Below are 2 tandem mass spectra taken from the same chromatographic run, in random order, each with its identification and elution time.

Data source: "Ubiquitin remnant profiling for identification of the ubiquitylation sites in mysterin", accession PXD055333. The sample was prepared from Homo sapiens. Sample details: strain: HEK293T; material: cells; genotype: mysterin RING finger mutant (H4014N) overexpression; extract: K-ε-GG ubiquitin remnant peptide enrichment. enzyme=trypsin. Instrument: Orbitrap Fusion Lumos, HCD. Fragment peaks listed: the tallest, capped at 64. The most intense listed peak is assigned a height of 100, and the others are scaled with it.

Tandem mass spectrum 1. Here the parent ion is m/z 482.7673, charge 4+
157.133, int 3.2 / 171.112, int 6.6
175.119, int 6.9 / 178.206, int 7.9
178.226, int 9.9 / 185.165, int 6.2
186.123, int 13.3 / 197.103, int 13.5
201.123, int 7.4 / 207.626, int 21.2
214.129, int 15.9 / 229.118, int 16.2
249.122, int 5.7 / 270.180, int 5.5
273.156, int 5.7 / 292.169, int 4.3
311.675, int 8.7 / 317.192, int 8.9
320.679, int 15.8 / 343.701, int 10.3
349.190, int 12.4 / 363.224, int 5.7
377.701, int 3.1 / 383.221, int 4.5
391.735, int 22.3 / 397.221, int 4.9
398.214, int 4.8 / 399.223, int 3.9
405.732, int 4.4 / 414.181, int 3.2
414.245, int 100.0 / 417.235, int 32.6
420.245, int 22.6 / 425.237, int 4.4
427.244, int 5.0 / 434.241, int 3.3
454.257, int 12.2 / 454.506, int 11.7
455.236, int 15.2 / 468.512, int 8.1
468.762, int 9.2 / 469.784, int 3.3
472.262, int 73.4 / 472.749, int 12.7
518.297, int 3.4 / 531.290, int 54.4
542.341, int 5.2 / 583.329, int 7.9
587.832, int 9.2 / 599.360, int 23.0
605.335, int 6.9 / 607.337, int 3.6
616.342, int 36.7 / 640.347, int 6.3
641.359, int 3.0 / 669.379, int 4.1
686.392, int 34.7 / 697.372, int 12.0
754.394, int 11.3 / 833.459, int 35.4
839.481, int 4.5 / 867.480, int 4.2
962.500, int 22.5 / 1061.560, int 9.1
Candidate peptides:
  GRPSGK[+114.0429]GIVEFSGKPAAR (99%)
Peak assignments:
- 171.112: int GI
- 175.119: y1
- 186.123: int GK
- 197.103: b2-NH3
- 201.123: int VE-CO
- 207.626: y4^2
- 214.129: b2
- 229.118: int VE
- 270.180: int GIV
- 273.156: int SGK
- 317.192: y3
- 343.701: y7^2
- 349.190: b6^2
- 377.701: b7^2
- 397.221: y4-NH3
- 398.214: b4
- 399.223: int GIVE
- 414.245: y4
- 417.235: y8^2
- 425.237: b8-H2O^2
- 434.241: b8^2
- 455.236: b5
- 468.512: y17^4
- 468.762: y17^4 M+1
- 472.749: y9-H2O^2
- 531.290: y10^2
- 542.341: y5
- 587.832: y11^2
- 599.360: y6
- 607.337: y12-H2O^2
- 616.342: y12^2
- 669.379: a6
- 686.392: y7
- 697.372: b6
- 754.394: b7
- 833.459: y8
- 839.481: a8
- 867.480: b8
- 962.500: y9
Elution time: 42.0 minutes

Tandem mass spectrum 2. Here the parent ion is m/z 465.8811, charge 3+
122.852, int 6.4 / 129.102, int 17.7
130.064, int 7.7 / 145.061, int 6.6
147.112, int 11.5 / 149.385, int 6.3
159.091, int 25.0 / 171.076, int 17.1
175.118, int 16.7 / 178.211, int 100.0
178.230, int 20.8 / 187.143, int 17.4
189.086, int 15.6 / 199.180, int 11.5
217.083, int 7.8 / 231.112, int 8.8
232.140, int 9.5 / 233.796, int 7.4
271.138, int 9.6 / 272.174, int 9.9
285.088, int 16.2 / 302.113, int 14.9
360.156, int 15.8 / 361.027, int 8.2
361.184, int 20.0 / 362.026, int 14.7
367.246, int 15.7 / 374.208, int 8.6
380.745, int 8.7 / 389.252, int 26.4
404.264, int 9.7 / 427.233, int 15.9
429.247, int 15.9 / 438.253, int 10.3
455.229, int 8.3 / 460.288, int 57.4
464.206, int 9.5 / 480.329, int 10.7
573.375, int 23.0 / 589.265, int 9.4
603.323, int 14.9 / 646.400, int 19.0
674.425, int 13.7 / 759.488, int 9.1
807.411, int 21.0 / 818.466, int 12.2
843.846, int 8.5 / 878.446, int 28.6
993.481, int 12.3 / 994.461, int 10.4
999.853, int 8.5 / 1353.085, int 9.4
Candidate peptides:
  TDWDAGFK[+114.0429]EGR (99%)
Peak assignments:
- 159.091: imm. W
- 175.118: y1
- 189.086: a2
- 217.083: b2
- 232.140: y2
- 361.184: y3
- 603.323: y4
- 807.411: y6
- 878.446: y7
- 993.481: y8
Elution time: 52.0 minutes